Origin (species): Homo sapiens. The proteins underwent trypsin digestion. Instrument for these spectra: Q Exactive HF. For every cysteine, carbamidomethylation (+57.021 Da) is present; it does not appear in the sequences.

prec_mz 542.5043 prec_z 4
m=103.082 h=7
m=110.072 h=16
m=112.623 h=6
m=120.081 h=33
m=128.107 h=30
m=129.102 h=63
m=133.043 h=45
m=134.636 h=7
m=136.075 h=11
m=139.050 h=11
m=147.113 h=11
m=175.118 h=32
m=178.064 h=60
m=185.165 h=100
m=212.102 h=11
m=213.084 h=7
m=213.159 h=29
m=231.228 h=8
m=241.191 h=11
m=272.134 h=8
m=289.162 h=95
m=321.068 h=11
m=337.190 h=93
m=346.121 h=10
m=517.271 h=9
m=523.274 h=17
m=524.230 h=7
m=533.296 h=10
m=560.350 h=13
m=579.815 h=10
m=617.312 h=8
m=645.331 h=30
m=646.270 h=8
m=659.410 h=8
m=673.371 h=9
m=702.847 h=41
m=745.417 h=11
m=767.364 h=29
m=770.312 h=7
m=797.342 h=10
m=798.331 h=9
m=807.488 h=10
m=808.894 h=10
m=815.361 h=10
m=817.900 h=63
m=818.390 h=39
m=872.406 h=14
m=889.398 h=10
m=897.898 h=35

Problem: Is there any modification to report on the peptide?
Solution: No, there is none to report.

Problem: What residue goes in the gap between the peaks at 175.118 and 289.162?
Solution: Between the peaks lies a gap of 114.044, matching asparagine (N), for which the residue mass is 114.043.

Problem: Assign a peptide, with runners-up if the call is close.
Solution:
#1 VICCTEDMLEKDLRDNR: almost certain

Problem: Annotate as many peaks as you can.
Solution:
133.04  imm. C(cam)
175.12  y1
185.17  a2
213.16  b2
272.13  y2-NH3
289.16  y2
321.07  int(CC)
337.19  y5²⁺
346.12  int(TED)
523.27  y8²⁺
579.82  y9²⁺
645.33  y10²⁺
673.37  y5
702.85  y11²⁺
767.36  y12²⁺
808.89  y13-H2O²⁺
817.90  y13²⁺
889.40  y14-NH3²⁺
897.90  y14²⁺

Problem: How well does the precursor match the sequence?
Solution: +0.6 ppm, based on a calculated m/z of 542.5040.